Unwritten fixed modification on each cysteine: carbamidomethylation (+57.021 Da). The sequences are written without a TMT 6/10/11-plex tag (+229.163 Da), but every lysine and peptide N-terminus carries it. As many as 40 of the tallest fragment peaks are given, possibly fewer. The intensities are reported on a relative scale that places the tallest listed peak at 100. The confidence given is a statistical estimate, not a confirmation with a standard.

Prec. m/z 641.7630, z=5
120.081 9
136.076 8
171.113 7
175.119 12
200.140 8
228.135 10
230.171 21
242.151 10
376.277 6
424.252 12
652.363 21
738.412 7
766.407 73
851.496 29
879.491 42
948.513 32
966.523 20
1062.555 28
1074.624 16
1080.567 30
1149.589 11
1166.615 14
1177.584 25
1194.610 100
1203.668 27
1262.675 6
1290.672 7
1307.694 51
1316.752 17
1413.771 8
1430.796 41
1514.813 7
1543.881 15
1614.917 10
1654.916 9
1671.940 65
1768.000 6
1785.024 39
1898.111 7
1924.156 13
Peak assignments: 175.119 y1, 1074.624 y8, 1203.668 y9, 1316.752 y10, 1430.796 y11, 1543.881 y12, 1614.917 y13, 1671.940 y14, 1785.024 y15, 1898.111 y16, 424.252 b2, 652.363 b4, 766.407 b5, 879.491 b6, 966.523 b7, 1080.567 b8, 1194.610 b9, 1307.694 b10, 1413.771 y11-NH3, 1654.916 y14-NH3, 1768.000 y15-NH3, 948.513 b7-H2O, 1062.555 b8-H2O, 1177.584 b9-NH3, 1290.672 b10-NH3, 738.412 a5, 851.496 a6, 1166.615 a9, 171.113 internal-IG, 200.140 internal-NI-CO, 228.135 internal-NI, 242.151 internal-IGA, 230.171 cleaved tag
Match: GHLDNISNNLLIGAINIENGKANSVR (firm)
PTMs: only the fixed ones; Protein: Aconitate hydratase, mitochondrial (ACO2, Q99798); Position in protein: 608-633; Organism: Homo sapiens; Measured neutral mass: 3203.779 Da

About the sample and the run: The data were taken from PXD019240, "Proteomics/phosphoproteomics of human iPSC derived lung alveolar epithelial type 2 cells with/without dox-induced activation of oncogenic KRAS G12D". Sample organism: Homo sapiens. The sample: strain: iPSC line with NKX2-1 GFP and SFTPC tdTomato reporters; material: iPSC-derived alveolar epithelial type 2 cells; genotype: doxycycline-inducible KRAS G12D in AAVS1; extract: whole proteome; tmt mix: doxycycline vs vehicle. The sample was digested using trypsin. MS instrument: Q Exactive HF-X. Fragment m/z values are singly charged equivalents where a charge could be assigned, and as recorded otherwise.